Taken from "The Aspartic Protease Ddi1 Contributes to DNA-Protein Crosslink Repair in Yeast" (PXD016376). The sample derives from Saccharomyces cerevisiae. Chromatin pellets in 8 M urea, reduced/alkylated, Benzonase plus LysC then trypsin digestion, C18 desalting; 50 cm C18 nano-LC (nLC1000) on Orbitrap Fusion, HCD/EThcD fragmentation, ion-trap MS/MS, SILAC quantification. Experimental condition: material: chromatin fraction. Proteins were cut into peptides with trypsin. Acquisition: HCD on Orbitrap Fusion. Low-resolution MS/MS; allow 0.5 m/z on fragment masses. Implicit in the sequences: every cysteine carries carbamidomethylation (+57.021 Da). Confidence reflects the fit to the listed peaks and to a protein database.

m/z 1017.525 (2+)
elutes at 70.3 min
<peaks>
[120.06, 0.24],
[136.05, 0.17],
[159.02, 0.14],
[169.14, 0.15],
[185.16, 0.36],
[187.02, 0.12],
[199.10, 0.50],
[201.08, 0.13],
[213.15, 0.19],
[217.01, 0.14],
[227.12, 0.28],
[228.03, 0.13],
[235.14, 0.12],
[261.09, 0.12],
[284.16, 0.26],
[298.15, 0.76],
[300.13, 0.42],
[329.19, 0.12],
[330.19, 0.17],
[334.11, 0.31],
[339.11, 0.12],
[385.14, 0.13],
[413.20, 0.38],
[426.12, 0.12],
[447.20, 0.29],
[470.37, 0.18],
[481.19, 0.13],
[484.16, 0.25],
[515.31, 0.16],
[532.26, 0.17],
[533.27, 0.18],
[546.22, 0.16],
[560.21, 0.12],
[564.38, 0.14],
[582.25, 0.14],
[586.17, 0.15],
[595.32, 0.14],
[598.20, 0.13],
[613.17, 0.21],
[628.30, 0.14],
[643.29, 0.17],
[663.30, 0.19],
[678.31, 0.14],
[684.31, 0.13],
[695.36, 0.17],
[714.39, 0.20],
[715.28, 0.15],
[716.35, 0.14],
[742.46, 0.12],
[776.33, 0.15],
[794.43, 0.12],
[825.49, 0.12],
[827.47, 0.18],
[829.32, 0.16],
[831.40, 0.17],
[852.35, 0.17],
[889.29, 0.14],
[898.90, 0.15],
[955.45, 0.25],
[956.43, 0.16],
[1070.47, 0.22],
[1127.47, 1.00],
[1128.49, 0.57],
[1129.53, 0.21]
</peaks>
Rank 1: ILGEFFTVGDQLTEADIR[Label:13C(6)15N(4)], 0.99
PTMs: a heavy SILAC label on R18
Elemental formula: C85[13C]6H142N18[15N]4O30
Calculated mass: 2033.0345 Da
Backbone bonds with an ion: 12 of 17
Source protein: Glutathione S-transferase omega-like 2 (ECM4, P36156)
Protein's organism: Saccharomyces cerevisiae
Annotated peaks: {"imm(F)": 120.06, "y1": 185.16, "a2": 199.10, "b2": 227.12, "b3": 284.16, "y2": 298.15, "a4": 385.14, "y3 or b4": 413.20, "y4": 484.16, "a5": 532.26, "b5": 560.21, "y10²⁺": 564.38, "y5": 613.17, "y6": 714.39, "y7": 827.47, "y8": 955.45, "y8 iso1": 956.43, "y9": 1070.47, "y10": 1127.47, "y10 iso1": 1128.49}